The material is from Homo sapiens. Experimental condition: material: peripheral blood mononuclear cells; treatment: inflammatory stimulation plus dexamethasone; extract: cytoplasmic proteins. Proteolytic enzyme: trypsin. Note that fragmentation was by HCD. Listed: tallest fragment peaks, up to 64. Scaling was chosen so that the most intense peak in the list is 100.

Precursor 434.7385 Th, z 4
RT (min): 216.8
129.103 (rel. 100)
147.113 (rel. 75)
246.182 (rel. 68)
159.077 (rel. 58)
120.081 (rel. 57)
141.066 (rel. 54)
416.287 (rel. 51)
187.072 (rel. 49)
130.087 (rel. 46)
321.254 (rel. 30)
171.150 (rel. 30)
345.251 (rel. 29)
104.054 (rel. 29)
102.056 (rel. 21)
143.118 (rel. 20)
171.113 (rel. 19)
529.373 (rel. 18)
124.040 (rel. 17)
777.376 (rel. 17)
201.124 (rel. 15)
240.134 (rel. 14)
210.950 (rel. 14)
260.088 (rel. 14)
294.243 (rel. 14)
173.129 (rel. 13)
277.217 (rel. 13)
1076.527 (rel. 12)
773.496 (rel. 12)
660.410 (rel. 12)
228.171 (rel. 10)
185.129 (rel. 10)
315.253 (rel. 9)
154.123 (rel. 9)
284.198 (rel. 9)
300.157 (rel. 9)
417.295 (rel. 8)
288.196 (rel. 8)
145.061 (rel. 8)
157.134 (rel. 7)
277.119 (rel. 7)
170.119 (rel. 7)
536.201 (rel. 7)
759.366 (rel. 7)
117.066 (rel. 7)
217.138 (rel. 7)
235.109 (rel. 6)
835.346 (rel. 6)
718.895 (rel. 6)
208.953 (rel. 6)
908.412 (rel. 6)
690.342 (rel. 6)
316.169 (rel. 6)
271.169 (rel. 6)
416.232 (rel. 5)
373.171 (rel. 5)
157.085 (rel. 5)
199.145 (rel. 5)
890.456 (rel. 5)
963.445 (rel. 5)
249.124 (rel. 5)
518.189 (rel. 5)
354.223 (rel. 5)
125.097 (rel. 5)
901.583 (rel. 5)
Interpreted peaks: 147.113 = y1, 246.182 = y2, 345.251 = y3, 173.129 = y3 2+, 416.287 = y4, 529.373 = y5, 660.410 = y6, 773.496 = y7, 901.583 = y8, 718.895 = y13 2+, 187.072 = b2, 300.157 = b3, 835.346 = b8, 963.445 = b9, 1076.527 = b10, 129.103 = y1-H2O, 130.087 = y1-NH3, 228.171 = y2-H2O, 159.077 = a2, 117.066 = SG-CO internal, 143.118 = AV-CO internal, 145.061 = SG internal, 157.134 = LA-CO internal, 171.113 = AV internal, 171.150 = VV-CO internal, 185.129 = LA internal, 199.145 = VV internal, 201.124 = LS internal, 249.124 = FE-CO internal, 260.088 = SGD internal, 277.119 = FE internal, 284.198 = LAV internal, 316.169 = MLA internal, 373.171 = LSGD internal, 102.056 = imm. E, 104.054 = imm. M, 120.081 = imm. F
First choice: GELSGDFEKLMLAVVK (prob. 99%)
PTMs: none; Formula: C78H130N18O24S; Theoretical neutral mass: 1734.9226 Da; Precursor mass error: +1.3 ppm; Bonds covered: 10 of 15; Protein: Annexin A6 (ANXA6, P08133); Residues: 232-247